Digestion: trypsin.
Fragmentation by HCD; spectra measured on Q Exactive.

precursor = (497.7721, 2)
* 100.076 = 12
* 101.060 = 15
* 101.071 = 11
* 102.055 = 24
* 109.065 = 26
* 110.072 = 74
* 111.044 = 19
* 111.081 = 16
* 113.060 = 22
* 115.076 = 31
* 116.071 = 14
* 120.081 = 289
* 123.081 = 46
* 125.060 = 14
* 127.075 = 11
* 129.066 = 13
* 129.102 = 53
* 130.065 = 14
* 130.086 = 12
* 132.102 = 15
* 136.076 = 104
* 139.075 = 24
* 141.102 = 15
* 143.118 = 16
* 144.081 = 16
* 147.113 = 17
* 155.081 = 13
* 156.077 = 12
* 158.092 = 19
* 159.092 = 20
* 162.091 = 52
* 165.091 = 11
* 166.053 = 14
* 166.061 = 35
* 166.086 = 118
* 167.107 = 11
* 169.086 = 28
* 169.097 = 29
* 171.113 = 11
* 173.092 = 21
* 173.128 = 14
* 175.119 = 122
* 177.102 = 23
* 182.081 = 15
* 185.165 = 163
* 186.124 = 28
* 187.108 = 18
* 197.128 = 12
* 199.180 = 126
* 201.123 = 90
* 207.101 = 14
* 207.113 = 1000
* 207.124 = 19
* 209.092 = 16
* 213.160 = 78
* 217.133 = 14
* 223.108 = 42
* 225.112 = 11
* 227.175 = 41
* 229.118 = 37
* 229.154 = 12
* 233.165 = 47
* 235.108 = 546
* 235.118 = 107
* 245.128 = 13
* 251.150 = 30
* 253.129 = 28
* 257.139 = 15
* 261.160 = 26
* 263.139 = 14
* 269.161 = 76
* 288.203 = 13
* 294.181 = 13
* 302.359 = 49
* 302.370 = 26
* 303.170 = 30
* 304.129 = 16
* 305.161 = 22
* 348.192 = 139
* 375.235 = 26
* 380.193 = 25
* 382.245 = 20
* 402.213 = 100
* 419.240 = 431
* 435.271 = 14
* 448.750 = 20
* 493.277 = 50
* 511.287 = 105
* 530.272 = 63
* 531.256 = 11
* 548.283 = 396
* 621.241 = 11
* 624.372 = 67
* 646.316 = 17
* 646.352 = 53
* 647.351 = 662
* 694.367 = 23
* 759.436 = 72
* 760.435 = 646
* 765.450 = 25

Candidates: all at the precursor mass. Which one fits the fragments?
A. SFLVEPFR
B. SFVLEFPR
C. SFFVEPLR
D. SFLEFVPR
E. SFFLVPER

Selected: A, SFLVEPFR.

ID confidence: very strong
Marked peaks: immonium E = 102.055, immonium F = 120.081, y(1)-NH3 = 158.092, y(1) = 175.119, LV-CO internal = 185.165, VE-CO internal = 201.123, a(2) = 207.113, LV internal = 213.160, PF-CO internal = 217.133, VE internal = 229.118, FL-CO internal = 233.165, b(2) = 235.108, PF internal = 245.128, FL internal = 261.160, y(2)-NH3 = 305.161, b(3) = 348.192, y(3)-NH3 = 402.213, y(3) = 419.240, y(4)-H2O = 530.272, y(4)-NH3 = 531.256, y(4) = 548.283, y(5) = 647.351, y(6) = 760.435